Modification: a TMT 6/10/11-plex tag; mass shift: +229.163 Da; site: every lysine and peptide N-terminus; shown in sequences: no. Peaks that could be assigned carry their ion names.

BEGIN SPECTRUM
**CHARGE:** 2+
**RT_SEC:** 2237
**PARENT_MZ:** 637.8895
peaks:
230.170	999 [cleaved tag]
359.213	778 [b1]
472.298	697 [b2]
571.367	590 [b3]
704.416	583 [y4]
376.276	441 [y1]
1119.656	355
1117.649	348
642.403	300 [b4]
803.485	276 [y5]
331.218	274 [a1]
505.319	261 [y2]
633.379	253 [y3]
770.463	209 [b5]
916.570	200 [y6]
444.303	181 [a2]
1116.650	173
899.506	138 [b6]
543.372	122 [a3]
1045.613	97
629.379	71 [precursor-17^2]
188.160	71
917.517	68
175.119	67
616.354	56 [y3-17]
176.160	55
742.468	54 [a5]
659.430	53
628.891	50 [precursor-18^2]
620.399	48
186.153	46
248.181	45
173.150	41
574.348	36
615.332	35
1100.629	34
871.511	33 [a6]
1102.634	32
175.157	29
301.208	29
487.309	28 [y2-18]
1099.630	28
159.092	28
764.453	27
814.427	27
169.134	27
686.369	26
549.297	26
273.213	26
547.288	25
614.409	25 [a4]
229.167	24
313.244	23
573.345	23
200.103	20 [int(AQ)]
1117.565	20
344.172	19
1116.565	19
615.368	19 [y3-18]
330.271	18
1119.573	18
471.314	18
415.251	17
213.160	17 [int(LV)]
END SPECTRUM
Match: ELVAQEK
Certainty: 0.99
PTMs: only the fixed ones
Theoretical neutral mass: 1273.7647 Da
Mass error: -0.2 ppm
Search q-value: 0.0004
Observed mass: 1273.764 Da

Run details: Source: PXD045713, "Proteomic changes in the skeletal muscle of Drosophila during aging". The origin of the sample is Drosophila melanogaster. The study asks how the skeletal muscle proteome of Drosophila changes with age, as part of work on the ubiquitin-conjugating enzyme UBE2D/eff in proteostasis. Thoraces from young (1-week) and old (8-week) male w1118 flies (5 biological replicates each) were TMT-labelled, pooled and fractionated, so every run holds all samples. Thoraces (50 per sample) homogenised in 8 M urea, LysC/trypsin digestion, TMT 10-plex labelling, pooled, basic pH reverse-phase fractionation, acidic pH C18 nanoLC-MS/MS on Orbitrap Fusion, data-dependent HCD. Conditions of this sample: run type: fraction series; strain: w1118; material: thorax (skeletal muscle), male; mixed conditions: age 1 week and 8 weeks; fraction: 11. The proteins underwent trypsin digestion. These are HCD spectra acquired on Orbitrap Fusion.